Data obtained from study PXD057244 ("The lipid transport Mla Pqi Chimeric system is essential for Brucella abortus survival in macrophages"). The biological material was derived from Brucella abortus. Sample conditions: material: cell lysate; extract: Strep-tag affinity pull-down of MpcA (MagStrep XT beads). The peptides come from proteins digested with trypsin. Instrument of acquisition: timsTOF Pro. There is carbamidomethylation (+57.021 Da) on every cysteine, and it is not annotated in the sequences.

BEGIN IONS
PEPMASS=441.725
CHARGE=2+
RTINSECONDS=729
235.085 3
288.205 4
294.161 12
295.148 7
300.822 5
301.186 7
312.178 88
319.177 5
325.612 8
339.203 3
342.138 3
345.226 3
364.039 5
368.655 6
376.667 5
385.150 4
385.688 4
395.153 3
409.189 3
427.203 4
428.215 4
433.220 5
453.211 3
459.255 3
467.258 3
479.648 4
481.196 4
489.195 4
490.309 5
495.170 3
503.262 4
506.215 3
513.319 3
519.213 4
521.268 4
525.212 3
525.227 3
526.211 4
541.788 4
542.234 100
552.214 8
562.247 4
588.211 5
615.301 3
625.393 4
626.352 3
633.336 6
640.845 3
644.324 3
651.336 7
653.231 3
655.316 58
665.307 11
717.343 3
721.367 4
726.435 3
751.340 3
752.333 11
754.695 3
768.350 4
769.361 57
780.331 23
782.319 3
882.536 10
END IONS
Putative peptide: LNIDDHR [0.99]
Mods: none; Share of listed intensity explained: 58%; Backbone bonds with an ion: 5 of 6; Organism: Brucella abortus; Residues the ladder does not order: H6-R7
Fragment ions: [(542.234, "y4"), (312.178, "y2"), (655.316, "y5"), (769.361, "y6"), (752.333, "y6-NH3"), (295.148, "y2-NH3"), (433.220, "p-NH3^2+"), (376.667, "y6-NH3^2+"), (427.203, "y3"), (409.189, "y3-H2O"), (751.340, "y6-H2O"), (525.212, "y4-NH3")]